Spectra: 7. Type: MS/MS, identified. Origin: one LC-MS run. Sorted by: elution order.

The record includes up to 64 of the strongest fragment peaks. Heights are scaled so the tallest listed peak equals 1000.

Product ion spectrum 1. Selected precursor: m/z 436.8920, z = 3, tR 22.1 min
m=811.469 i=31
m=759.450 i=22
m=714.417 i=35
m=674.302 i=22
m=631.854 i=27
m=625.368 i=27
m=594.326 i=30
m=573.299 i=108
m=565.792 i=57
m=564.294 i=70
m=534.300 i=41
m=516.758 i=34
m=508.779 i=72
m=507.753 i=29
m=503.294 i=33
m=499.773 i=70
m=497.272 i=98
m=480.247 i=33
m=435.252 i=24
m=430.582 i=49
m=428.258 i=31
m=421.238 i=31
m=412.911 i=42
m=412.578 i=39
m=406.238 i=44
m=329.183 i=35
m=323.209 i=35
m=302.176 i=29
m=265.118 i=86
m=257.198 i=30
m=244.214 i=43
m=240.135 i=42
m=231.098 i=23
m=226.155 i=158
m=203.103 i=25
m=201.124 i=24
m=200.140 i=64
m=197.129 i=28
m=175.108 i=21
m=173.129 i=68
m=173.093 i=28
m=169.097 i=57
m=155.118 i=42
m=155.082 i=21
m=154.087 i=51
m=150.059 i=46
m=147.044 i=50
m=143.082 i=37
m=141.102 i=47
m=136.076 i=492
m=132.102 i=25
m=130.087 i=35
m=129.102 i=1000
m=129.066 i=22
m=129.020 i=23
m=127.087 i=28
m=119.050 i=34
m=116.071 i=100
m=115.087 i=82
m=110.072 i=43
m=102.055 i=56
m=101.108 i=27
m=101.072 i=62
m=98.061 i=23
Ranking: {"YEEQQKRQSL": 0.99}
Protein match: Zinc finger protein 609 (ZNF609, O15014); Taxon: Homo sapiens; Neutral mass: 1307.654 Da; Order not shown by the fragments: E3-Q4, Q5-K6, R7-S9
Ions assigned: 101.072 Q immonium, 101.108 K immonium, 102.055 E immonium, 132.102 y1, 136.076 Y immonium, 201.124 y2-H2O, 265.118 a2, 329.183 y3-H2O, 435.252 y7-H2O 2+, 499.773 y8-H2O 2+, 503.294 y4, 508.779 y8 2+, 564.294 y9-H2O 2+, 573.299 y9 2+, 759.450 y6

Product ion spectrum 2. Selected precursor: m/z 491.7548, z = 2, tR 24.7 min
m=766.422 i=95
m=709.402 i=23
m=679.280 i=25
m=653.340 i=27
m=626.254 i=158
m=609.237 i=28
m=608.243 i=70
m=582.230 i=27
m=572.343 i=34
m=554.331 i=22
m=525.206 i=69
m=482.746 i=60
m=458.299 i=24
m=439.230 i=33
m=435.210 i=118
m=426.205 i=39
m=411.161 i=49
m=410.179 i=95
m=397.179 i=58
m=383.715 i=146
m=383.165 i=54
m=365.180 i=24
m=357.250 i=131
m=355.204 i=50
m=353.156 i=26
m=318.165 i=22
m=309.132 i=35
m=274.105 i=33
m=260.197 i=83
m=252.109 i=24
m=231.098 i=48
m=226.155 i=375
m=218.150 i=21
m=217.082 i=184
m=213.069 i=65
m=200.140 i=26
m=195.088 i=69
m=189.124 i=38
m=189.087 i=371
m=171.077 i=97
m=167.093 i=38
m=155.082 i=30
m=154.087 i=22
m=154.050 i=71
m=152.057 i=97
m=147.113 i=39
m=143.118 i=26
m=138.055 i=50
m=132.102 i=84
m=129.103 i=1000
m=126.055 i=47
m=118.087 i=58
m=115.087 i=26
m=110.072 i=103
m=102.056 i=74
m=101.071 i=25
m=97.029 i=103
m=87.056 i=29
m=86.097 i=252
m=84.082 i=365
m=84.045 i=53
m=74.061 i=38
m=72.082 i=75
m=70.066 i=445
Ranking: {"SEGHNTPKL": 0.99}
Protein match: MORC family CW-type zinc finger protein 4 (MORC4, Q8TE76); Taxon: Homo sapiens; Neutral mass: 981.495 Da; Order not shown by the fragments: S1-E2
Ions assigned: 70.066 P immonium, 74.061 T immonium, 84.045 E-H2O immonium, 84.082 K-NH3 immonium, 86.097 L/I immonium, 87.056 N immonium, 102.056 E immonium, 110.072 H immonium, 132.102 y1, 167.093 internal GH-CO, 189.087 a2, 195.088 internal GH, 217.082 b2, 226.155 internal PK, 252.109 internal HN, 260.197 y2, 274.105 b3, 309.132 internal GHN, 353.156 b7-H2O 2+, 355.204 y6 2+, 357.250 y3, 383.165 a4, 383.715 y7 2+, 410.179 internal GHNT, 411.161 b4, 426.205 b8 2+, 439.230 y8-H2O 2+, 458.299 y4, 482.746 precursor-H2O 2+, 525.206 b5, 554.331 y5-H2O, 572.343 y5, 608.243 b6-H2O, 626.254 b6, 709.402 y6, 766.422 y7

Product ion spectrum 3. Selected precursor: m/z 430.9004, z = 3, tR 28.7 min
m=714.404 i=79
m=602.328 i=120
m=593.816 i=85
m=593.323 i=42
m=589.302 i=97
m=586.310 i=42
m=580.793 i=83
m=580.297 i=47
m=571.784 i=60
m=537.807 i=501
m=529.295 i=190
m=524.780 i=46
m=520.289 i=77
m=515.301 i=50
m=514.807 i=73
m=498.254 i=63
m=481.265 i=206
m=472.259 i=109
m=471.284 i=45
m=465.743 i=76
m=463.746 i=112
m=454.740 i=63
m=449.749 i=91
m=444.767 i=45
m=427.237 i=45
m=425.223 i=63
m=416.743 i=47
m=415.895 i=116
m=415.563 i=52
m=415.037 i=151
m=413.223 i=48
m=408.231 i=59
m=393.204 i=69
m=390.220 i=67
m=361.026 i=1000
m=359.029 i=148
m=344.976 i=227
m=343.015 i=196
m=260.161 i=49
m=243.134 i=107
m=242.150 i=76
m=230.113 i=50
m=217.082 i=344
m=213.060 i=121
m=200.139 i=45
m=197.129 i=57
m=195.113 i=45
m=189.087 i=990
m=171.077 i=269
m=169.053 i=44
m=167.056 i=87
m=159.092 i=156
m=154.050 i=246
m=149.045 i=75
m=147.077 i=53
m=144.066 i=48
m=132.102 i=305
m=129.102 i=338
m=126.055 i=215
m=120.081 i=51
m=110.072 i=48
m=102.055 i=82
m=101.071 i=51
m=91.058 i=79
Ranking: {"SEWRKDKTQL": 0.99}
Protein match: Lysine-specific histone demethylase 2 (KDM1B, Q8NB78); Taxon: Homo sapiens; Neutral mass: 1289.679 Da; Order not shown by the fragments: R4-K7
Ions assigned: 101.071 Q immonium, 102.055 E immonium, 132.102 y1, 159.092 W immonium, 189.087 a2, 217.082 b2, 242.150 y2-H2O, 243.134 y2-NH3, 260.161 y2, 425.223 precursor-NH3 3+, 444.767 y7 2+, 465.743 b7 2+, 471.284 internal WRK, 529.295 y8-NH3 2+, 537.807 y8 2+, 571.784 b9-NH3 2+, 580.297 b9 2+, 586.310 internal WRKD, 593.323 y9-H2O 2+, 593.816 y9-NH3 2+, 602.328 y9 2+

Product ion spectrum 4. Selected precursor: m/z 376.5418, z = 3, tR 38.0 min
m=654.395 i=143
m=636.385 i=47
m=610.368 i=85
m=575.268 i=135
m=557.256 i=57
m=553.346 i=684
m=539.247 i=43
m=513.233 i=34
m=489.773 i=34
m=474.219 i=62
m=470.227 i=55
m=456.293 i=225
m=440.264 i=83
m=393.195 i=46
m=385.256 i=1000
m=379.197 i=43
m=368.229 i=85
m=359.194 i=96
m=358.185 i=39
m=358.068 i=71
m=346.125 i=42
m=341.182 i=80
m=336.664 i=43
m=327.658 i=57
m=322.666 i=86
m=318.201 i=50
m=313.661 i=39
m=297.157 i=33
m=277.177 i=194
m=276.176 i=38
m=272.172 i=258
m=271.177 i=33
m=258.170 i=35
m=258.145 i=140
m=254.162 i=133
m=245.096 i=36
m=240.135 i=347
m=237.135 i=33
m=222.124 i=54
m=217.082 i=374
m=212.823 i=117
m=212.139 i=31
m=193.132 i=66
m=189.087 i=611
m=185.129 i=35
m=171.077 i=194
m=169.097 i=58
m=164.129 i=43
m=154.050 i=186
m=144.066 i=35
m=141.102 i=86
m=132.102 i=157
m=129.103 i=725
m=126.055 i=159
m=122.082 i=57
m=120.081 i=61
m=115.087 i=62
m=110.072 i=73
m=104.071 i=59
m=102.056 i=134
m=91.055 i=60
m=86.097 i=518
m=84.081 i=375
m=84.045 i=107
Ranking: {"SEEKTPAPRL": 0.99}
Protein match: PHD and RING finger domain-containing protein 1 (PHRF1, Q9P1Y6); Taxon: Homo sapiens; Neutral mass: 1126.604 Da; Order not shown by the fragments: S1-E2, P8-R9
Ions assigned: 84.045 E-H2O immonium, 84.081 K-NH3 immonium, 86.097 L/I immonium, 102.056 E immonium, 132.102 y1, 141.102 internal PA-CO, 169.097 internal PA, 189.087 a2, 193.132 y3 2+, 217.082 b2, 240.135 internal EK-H2O, 254.162 internal PR, 258.145 internal EK, 271.177 y2-NH3, 277.177 y5 2+, 327.658 b6-H2O 2+, 336.664 b6 2+, 341.182 internal EKT-H2O, 346.125 b3, 359.194 internal EKT, 368.229 y3-NH3, 385.256 y3, 456.293 y4, 474.219 b4, 553.346 y5, 557.256 b5-H2O, 575.268 b5, 636.385 y6-H2O, 654.395 y6

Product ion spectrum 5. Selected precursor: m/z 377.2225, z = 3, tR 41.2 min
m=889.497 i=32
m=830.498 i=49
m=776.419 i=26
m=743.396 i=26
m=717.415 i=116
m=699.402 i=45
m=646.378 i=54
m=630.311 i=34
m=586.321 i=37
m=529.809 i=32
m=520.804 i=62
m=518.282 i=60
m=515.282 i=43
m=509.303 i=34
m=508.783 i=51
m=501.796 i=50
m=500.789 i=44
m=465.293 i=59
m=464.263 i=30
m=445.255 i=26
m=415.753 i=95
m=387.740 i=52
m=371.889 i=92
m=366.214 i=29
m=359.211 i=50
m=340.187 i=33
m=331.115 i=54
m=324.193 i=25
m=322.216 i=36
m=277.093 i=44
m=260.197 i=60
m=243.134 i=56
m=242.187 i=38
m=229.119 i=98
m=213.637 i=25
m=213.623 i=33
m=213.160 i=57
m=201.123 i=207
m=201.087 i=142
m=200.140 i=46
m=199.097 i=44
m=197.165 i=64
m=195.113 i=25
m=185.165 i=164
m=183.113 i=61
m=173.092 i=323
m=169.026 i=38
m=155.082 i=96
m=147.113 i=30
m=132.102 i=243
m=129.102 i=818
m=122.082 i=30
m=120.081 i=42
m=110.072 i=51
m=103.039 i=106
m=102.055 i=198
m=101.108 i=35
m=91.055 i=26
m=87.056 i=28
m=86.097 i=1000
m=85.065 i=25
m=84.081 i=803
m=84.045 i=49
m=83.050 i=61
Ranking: {"AEVLAKKEEL": 0.99}
Protein match: S phase cyclin A-associated protein in the endoplasmic reticulum (SCAPER, Q9BY12); Taxon: Homo sapiens; Neutral mass: 1128.646 Da; Order not shown by the fragments: K7-E9
Ions assigned: 84.045 E-H2O immonium, 84.081 K-NH3 immonium, 86.097 L/I immonium, 101.108 K immonium, 102.055 E immonium, 132.102 y1, 173.092 a2, 201.087 b2, 243.134 y2-H2O, 359.211 y6 2+, 415.753 y7 2+, 515.282 internal KKEE, 518.282 y4, 520.804 y9-H2O 2+, 529.809 y9 2+, 646.378 y5, 699.402 y6-H2O, 717.415 y6, 830.498 y7

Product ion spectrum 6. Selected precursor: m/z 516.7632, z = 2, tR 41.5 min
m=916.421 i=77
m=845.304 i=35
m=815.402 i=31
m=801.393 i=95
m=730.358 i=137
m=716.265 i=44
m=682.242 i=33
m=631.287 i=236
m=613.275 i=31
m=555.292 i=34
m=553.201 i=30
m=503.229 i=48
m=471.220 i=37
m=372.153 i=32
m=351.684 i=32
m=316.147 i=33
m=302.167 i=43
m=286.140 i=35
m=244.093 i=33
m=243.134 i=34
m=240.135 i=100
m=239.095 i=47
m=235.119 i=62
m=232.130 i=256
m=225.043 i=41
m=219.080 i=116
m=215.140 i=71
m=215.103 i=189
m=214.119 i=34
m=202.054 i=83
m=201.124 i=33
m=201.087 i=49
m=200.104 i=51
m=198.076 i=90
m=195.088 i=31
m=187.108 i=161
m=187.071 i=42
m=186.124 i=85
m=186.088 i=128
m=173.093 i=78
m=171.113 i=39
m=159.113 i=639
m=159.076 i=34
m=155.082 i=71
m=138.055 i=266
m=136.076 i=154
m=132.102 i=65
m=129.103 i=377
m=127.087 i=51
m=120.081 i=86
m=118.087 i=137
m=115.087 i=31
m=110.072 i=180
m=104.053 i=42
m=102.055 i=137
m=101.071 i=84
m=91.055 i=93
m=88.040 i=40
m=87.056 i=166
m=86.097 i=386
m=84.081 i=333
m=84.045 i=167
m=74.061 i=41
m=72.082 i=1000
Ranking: {"KMAGDQVANV": 0.99}
Protein match: Serine/threonine-protein phosphatase 2A 65 kDa regulatory subunit A beta isoform (PPP2R1B, P30154); Taxon: Homo sapiens; Neutral mass: 1031.512 Da; Order not shown by the fragments: K1-D5
Ions assigned: 72.082 V immonium, 84.045 Q-NH3 immonium, 84.081 K-NH3 immonium, 87.056 N immonium, 88.040 D immonium, 101.071 Q immonium, 104.053 M immonium, 118.087 y1, 214.119 y2-H2O, 215.103 y2-NH3, 232.130 y2, 244.093 internal AGD, 286.140 y3-NH3, 316.147 b6 2+, 372.153 internal AGDQ, 503.229 b5, 613.275 b6-H2O, 631.287 b6, 730.358 b7, 801.393 b8

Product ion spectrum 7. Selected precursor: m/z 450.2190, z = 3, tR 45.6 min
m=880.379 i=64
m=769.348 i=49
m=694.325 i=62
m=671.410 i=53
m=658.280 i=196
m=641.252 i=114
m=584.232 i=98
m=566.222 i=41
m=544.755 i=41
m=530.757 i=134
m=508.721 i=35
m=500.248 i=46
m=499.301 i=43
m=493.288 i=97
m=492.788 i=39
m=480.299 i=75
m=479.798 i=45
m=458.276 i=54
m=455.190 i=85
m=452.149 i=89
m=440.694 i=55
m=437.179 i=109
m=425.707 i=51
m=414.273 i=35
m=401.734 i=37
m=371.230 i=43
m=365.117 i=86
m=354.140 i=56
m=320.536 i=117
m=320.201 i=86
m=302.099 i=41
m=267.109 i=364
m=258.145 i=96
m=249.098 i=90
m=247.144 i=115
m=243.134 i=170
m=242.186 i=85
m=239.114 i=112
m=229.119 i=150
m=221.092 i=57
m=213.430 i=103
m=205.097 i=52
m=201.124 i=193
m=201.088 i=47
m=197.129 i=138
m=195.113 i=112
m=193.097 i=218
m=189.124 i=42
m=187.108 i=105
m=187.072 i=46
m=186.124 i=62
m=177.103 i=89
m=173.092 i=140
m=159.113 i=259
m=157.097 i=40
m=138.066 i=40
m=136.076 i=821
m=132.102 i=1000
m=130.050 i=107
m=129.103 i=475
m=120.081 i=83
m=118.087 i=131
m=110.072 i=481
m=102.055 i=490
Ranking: {"HESTEGKVGYEL": 0.99}
Protein match: U4/U6 small nuclear ribonucleoprotein Prp31 (PRPF31, Q8WWY3); Taxon: Homo sapiens; Neutral mass: 1347.635 Da; Order not shown by the fragments: H1-E2, V8-Y10
Ions assigned: 102.055 E immonium, 110.072 H immonium, 129.103 internal VG-CO, 132.102 y1, 136.076 Y immonium, 157.097 internal VG, 186.124 internal GK, 187.072 internal EG, 193.097 internal GY-CO, 221.092 internal GY, 239.114 a2, 243.134 y2-H2O, 249.098 b2-H2O, 267.109 b2, 354.140 b3, 425.707 b8-H2O 2+, 437.179 b4-H2O, 455.190 b4, 544.755 b10 2+, 566.222 b5-H2O, 584.232 b5, 641.252 b6, 769.348 b7

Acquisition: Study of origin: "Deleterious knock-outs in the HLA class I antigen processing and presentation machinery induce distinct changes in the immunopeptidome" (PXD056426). Sample origin: Homo sapiens. Sample details: strain: HAP1; material: cultured cells; extract: HLA class I immunopeptides (W6/32 immunoprecipitation). Take into account that no protease digestion was applied to these peptides. Instrument: Q Exactive HF, HCD.